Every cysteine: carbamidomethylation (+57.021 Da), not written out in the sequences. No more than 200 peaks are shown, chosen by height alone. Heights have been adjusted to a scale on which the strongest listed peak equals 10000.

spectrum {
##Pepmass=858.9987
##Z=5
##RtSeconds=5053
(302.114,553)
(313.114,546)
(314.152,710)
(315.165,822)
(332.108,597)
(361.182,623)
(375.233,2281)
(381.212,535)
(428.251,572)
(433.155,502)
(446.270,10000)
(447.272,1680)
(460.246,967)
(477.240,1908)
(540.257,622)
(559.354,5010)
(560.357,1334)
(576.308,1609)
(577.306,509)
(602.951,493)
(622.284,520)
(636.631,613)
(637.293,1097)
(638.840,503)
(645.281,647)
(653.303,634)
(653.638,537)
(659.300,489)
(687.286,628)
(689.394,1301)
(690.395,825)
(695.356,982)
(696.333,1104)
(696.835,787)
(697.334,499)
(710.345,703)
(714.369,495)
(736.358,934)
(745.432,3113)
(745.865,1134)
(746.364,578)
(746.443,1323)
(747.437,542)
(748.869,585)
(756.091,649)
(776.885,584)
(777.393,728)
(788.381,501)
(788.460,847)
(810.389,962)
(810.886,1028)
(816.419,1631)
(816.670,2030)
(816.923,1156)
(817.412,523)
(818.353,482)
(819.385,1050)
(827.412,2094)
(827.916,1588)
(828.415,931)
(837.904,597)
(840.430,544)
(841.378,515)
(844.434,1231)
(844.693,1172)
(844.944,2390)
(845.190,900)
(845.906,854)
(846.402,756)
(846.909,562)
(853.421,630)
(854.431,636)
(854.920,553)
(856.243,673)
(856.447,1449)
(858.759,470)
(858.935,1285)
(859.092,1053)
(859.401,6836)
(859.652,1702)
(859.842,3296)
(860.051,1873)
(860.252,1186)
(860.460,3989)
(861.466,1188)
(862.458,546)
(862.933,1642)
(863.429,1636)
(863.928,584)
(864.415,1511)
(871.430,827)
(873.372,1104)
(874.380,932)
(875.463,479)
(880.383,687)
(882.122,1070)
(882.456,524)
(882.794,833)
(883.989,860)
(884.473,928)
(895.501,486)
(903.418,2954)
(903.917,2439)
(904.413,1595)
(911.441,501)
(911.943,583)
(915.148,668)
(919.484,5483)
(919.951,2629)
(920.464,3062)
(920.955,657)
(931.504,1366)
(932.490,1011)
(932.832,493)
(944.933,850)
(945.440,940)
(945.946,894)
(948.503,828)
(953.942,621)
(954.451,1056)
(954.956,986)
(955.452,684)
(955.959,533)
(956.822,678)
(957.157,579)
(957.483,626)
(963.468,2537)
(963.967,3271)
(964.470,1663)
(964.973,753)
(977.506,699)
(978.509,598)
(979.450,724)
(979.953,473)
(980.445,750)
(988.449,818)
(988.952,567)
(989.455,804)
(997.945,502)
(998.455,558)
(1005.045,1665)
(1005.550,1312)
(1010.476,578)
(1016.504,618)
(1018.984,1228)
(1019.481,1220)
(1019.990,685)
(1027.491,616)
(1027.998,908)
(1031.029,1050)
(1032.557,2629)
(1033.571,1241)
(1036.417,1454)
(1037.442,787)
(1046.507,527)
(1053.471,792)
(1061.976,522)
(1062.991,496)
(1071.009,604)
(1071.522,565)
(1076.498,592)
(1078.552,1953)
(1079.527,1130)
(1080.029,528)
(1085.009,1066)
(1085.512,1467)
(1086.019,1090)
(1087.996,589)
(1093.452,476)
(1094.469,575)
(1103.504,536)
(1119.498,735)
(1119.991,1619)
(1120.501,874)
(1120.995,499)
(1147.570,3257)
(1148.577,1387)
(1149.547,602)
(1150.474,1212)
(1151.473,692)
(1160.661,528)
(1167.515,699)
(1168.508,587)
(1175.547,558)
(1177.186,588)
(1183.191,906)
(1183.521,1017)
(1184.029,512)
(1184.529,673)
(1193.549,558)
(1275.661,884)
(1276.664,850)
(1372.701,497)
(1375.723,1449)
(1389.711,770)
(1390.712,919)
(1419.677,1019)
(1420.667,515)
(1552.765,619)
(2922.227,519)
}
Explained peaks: y3 = 375.233, y4 = 446.270, y5 = 559.354, y6 = 745.432, y8 = 931.504, y9 = 1032.557, y10 = 1147.570, y11 = 1275.661, y12 = 1389.711, y12^2+ = 695.356, y13 = 1552.765, y13^2+ = 776.885, y14^2+ = 827.412, y15^2+ = 862.933, y16^2+ = 919.951, y17^2+ = 963.468, y18^2+ = 1027.491, y19^2+ = 1085.009, b5 = 540.257, b6 = 687.286, b7 = 873.372, b9 = 1093.452, b10 = 1150.474, b12^2+ = 696.333, b13^2+ = 745.865, b14^2+ = 810.389, b15^2+ = 845.906, b16^2+ = 903.418, b17^2+ = 953.942, b19^2+ = 1061.976, b20^2+ = 1119.498, b22^3+ = 818.353, y16-NH3^2+ = 911.441, y17-H2O^2+ = 954.451, y18-NH3^2+ = 1018.984, y19-NH3^2+ = 1076.498, b3-H2O = 314.152, b17-H2O^2+ = 944.933, b18-H2O^2+ = 988.449, b19-NH3^2+ = 1053.471, a6 = 659.300, int(DW) = 302.114, int(SED) = 332.108, int(DTSE) = 433.155, y4 13C = 447.272, y5 13C = 560.357, b12^2+ 13C = 696.835, b12^2+ 13C2 = 697.334, b13^2+ 13C = 746.364, y13^2+ 13C = 777.393, b14^2+ 13C = 810.886, y14^2+ 13C = 827.916, y14^2+ 13C2 = 828.415, b15^2+ 13C = 846.402, b15^2+ 13C2 = 846.909, y15^2+ 13C = 863.429, y15^2+ 13C2 = 863.928, b7 13C = 874.380, b16^2+ 13C = 903.917, b16^2+ 13C2 = 904.413, y16-NH3^2+ 13C = 911.943, b17-H2O^2+ 13C = 945.440, b17-H2O^2+ 13C2 = 945.946, y17-H2O^2+ 13C = 954.956, y17-H2O^2+ 13C2 = 955.452, y17-H2O^2+ 13C3 = 955.959, y17^2+ 13C = 963.967, y17^2+ 13C2 = 964.470, y17^2+ 13C3 = 964.973, b18-H2O^2+ 13C = 988.952, b18-H2O^2+ 13C2 = 989.455, y18-NH3^2+ 13C = 1019.481, y18-NH3^2+ 13C2 = 1019.990, y18^2+ 13C = 1027.998, y19^2+ 13C = 1085.512, y19^2+ 13C2 = 1086.019, b20^2+ 13C = 1119.991, b20^2+ 13C2 = 1120.501, b20^2+ 13C3 = 1120.995, y10 13C = 1148.577, b10 13C = 1151.473, y11 13C = 1276.664, y12 13C = 1390.712
Rank 1: MTVAHM(+15.99)WYGGKIVEADTSEDQSNATYNKDTADWIALSR (prob. 98%)
Chemical formula: C185H280N50O64S2
Calculated monoisotopic mass: 4289.9634 Da
Mass error: -1.5 ppm
Matched intensity: 47%
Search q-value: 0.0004
Stretches of unproven order: M1-H5, Y8-G9, K11-I12, S18-E19, A31-D32, L36-R38

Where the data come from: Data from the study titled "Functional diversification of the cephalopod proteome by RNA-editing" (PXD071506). Organisms in this study: Homo sapiens and Doryteuthis pealeii. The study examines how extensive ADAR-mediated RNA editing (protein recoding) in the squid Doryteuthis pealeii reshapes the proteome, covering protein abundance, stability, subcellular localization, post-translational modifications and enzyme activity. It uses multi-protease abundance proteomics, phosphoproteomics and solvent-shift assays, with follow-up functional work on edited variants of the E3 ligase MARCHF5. The sample was digested using trypsin. Spectra were recorded on Orbitrap Exploris 480 using HCD fragmentation.